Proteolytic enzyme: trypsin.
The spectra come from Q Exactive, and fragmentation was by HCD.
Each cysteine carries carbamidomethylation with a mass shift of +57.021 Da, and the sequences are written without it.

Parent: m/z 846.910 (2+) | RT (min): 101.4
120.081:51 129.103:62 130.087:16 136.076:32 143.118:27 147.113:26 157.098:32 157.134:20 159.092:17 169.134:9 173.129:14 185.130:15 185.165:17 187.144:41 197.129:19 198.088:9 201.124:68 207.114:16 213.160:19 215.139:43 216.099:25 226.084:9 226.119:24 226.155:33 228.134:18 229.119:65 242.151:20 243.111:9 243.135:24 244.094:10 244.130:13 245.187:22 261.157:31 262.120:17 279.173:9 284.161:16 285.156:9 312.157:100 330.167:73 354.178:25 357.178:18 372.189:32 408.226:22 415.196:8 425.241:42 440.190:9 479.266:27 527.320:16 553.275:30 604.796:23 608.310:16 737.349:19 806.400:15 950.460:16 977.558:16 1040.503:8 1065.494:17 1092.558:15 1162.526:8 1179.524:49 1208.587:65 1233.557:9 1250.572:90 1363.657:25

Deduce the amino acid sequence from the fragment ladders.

The 2+ precursor at m/z 846.910 corresponds to a neutral mass of 1691.805 Da.

The y ladder begins at 19.018 (water plus a proton) and is read from the C-terminus:
y1 147.113: +128.095 = K
y2 261.157: +114.044 = N
y3 408.226: +147.069 = F
y4 479.266: +71.040 = A
y5 608.310: +129.044 = E
y6 737.349: +129.039 = E
y8 950.460: +213.111 = a gap, perhaps G + R, or N + V
y9 1065.494: +115.034 = D
y10 1179.524: +114.030 = N
y11 1250.572: +71.048 = A
y12 1363.657: +113.085 = L/I
Remainder from the last y ion to MH+: 329.16 = an unresolved gap

b ladder (N-terminus first), start = proton (1.007):
b2 229.119: +228.112 = a gap, perhaps D + L/I, or E + V, or M + P
b3 330.167: +101.048 = T

Partial sequence: (228.112 Da)TLAND(213.111 Da)EEAFNK. L = Leu or Ile.

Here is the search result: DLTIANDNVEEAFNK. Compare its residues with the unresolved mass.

DL accounts for the 228.112 gap (calc. 228.111).
NV accounts for the 213.111 gap (calc. 213.111).
Peptide mass: 1691.800 Da (calculated).

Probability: 0.99
Peak annotations: 312.16: b3-H2O | 1250.57: y11 | 330.17: b3 | 201.12: a2 | 229.12: b2 | 129.10: y1-H2O | 120.08: F immonium | 1179.52: y10 | 215.14: LT internal | 425.24: b4-H2O | 187.14: LT-CO internal | 261.16: y2 | 479.27: y4 | 147.11: y1 | 1363.66: y12 | 408.23: y3 | 157.13: IA-CO internal | 197.13: LT-H2O internal | 737.35: y6 | 262.12: FN internal | 1065.49: y9 | 950.46: y8 | 608.31: y5 | 130.09: y1-NH3 | 185.13: IA internal | 244.13: y2-NH3 | 1233.56: y11-NH3